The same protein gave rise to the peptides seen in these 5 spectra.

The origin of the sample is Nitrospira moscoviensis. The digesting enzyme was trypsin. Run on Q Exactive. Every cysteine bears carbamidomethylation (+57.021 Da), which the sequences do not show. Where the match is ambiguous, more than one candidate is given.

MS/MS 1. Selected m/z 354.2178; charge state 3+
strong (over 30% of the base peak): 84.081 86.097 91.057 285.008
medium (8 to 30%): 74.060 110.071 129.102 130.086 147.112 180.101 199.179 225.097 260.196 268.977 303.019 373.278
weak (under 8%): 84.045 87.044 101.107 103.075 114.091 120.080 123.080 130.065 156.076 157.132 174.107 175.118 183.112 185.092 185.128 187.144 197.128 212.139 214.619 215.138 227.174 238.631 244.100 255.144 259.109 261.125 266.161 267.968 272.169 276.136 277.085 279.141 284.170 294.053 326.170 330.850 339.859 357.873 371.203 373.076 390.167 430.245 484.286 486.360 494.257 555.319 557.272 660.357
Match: KM[Oxidation]PTTILLK
How sure: high, 95%
Ions assigned:
74.060  y1++
84.081  K-NH3 immonium
86.097  L/I immonium
101.107  a1
129.102  y1-H2O
130.086  y1-NH3
147.112  y1
187.144  y3++
212.139  b2-CH4SO
259.109  b2-NH3
260.196  y2
276.136  b2
279.141  b5-H2O++
373.278  y3
486.360  y4
557.272  b5-H2O
Another precursor seems to contribute: LM[Oxidation]EIALSHK (3+), giving b2 261.125, y2 284.170, y3 371.203, b3 390.167, y4 484.286, y5 555.319

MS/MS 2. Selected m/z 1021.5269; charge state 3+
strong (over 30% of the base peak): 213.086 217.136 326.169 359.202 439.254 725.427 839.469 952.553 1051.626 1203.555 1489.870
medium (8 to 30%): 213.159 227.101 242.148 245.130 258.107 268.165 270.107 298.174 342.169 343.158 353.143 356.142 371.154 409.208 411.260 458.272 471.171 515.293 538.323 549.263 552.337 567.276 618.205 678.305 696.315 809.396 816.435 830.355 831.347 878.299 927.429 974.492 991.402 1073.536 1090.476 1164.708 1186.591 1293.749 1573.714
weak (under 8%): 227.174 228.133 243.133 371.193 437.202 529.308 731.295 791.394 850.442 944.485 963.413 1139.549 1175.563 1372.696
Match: VLPEEDM[Oxidation]PYLPDGTPVEIVLNPLGVPSR
How sure: very high, 99%
Ions assigned:
213.086  internal PD
213.159  b2
227.101  internal PE
228.133  internal LN
243.133  internal EI
268.165  internal PLG
270.107  internal PDG
298.174  internal TPV
326.169  internal LPD
356.142  internal PEE
359.202  y3
371.154  internal PDGT
411.260  a4
439.254  b4
458.272  y4
471.171  internal PEED
515.293  y5
538.323  internal PVEIV
567.276  internal PDGTPV
618.205  internal PEEDM[Oxidation]
725.427  y7
830.355  b7
839.469  y8
952.553  y9
1051.626  y10
1090.476  b9
1164.708  y11
1175.563  a10
1203.555  b10
1293.749  y12
1489.870  y14
1573.714  b14

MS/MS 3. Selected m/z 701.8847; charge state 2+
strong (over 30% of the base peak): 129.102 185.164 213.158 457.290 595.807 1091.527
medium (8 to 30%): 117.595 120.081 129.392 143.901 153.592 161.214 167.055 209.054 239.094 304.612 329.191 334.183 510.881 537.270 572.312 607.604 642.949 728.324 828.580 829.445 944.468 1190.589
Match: LVVFDKEDKGPR
How sure: very high, 99%
Ions assigned:
120.081  F immonium
185.164  a2
213.158  b2
329.191  y3
457.290  y4
537.270  y9-H2O++
572.312  y5
595.807  y10++
829.445  y7
944.468  y8
1091.527  y9

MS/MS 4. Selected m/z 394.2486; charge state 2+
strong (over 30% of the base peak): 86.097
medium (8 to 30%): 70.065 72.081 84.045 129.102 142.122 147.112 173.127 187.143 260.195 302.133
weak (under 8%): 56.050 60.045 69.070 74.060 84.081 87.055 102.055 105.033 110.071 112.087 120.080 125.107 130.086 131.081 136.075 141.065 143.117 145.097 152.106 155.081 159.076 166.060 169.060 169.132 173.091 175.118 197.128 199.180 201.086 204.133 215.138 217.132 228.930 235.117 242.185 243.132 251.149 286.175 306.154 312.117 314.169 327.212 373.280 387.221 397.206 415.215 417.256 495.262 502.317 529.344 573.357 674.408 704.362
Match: LTAEILK
How sure: very high, 99%
Ions assigned:
74.060  T immonium
84.045  E-H2O immonium
84.081  K-NH3 immonium
86.097  L/I immonium
102.055  E immonium
129.102  y1-H2O
130.086  y1-NH3
145.097  internal TA-CO
147.112  y1
155.081  internal TA-H2O
173.091  internal TA
187.143  a2
197.128  b2-H2O
201.086  internal AE
215.138  b2
242.185  y2-H2O
243.132  internal EI
260.195  y2
286.175  b3
302.133  internal TAE
314.169  internal AEI
373.280  y3
387.221  a4
397.206  b4-H2O
415.215  b4
502.317  y4
573.357  y5
674.408  y6

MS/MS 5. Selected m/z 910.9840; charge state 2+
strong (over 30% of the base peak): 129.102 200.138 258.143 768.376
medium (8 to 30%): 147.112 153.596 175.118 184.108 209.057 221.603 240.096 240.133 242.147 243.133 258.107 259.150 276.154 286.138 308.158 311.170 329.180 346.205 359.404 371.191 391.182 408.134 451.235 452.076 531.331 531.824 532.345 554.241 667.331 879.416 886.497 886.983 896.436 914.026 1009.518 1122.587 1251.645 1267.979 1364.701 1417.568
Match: AKEQIEILQTLYDEK
How sure: very high, 99%
Ions assigned:
129.102  y1-H2O
147.112  y1
200.138  b2
258.143  y2-H2O
276.154  y2
311.170  b3-H2O
329.180  b3
371.191  internal EQI
391.182  y3
554.241  y4
667.331  y5
768.376  y6
879.416  y7-NH3
896.436  y7
1009.518  y8
1122.587  y9
1251.645  y10

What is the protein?
DNA-directed RNA polymerase subunit beta (rpoB, A0A0K2GAJ6).

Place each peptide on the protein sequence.
LVVFDKEDKGPR (106-117), KMPTTILLK (209-217), LTAEILK (1012-1018), AKEQIEILQTLYDEK (1046-1060), VLPEEDMPYLPDGTPVEIVLNPLGVPSR (1107-1134).

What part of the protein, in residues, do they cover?
5% (71 of 1318 residues).